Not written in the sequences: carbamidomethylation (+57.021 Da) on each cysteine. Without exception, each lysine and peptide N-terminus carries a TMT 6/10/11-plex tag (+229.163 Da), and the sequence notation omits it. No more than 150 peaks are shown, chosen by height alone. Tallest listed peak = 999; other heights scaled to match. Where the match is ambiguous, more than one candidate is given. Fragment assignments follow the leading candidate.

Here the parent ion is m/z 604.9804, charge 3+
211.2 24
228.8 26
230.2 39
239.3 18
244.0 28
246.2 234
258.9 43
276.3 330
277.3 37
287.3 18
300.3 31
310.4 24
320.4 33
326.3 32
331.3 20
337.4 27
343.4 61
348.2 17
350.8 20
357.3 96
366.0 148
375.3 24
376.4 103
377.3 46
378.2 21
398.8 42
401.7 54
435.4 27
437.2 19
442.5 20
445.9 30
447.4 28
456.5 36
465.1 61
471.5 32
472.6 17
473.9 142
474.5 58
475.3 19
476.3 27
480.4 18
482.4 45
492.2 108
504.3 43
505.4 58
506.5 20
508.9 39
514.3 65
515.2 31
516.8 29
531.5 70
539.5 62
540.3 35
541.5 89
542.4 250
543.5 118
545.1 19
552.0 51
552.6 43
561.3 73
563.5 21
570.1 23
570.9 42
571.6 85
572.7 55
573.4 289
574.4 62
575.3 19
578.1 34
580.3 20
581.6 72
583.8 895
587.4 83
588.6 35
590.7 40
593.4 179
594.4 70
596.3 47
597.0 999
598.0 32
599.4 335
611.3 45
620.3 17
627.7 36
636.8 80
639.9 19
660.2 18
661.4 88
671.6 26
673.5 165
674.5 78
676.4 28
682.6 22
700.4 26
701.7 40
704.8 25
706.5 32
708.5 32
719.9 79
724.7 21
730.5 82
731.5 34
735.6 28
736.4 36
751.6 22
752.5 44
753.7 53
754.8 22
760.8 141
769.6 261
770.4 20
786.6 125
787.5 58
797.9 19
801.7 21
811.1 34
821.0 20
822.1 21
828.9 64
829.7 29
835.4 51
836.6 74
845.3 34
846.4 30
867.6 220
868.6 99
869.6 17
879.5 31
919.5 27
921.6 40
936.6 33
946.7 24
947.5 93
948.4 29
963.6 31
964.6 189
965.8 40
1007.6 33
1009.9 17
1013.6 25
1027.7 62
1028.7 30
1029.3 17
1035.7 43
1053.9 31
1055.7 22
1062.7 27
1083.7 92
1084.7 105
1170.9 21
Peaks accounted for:
276.3,y2 +TR
492.2,y4 +SE
593.4,y5 +T
730.5,y6 +H
366.0,y6++
473.9,y8++ +TD
343.4,b1 +L
542.4,b4 +GAA
752.5,b6 +PL
867.6,b7 +D
1083.7,b9 +TD
661.4,b11++ +HT
769.6,b13++ +SE
760.8,b13-H2O++
599.4,precursor-H2O+++
543.5,b4 isotope
594.4,y5 isotope
731.5,y6 isotope
868.6,b7 isotope
Best candidate: LGAAPLDTDHTSETR
Probability correct: 99%
Error: -1.3 ppm | Intensity explained: 27% | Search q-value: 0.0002 | Taxon: Mus musculus | Neutral mass: 1811.919 Da

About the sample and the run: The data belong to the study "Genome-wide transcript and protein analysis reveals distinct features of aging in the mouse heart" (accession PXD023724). This sample is of Mus musculus origin. Proteolysis: trypsin. Fragment spectra were generated by CID and measured on Orbitrap Fusion. Fragment masses are of low resolution, good to about 0.5 m/z.